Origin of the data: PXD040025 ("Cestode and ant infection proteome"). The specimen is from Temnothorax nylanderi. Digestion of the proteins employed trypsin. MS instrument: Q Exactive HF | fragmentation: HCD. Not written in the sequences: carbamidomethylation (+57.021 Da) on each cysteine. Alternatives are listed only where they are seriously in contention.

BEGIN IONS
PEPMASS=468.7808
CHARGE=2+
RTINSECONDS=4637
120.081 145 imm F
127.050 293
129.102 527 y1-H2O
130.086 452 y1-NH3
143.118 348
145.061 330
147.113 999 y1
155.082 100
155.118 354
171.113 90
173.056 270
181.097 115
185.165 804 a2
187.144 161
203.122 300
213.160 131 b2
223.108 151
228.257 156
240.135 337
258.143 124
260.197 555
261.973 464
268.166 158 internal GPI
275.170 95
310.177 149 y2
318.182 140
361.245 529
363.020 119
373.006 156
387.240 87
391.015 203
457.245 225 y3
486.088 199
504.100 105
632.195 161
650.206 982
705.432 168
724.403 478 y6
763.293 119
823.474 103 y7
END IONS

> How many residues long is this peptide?
Number of residues: 8.

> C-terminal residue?
Lysine, written K.

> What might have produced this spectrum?
1. LVGPIFYK	0.99

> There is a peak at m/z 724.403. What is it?
It is y6 at m/z 724.403: the last 6 residues (GPIFYK), charge 1+.

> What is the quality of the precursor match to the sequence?
The computed m/z is 468.7813; the error is therefore -1.1 ppm.

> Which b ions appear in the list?
b2.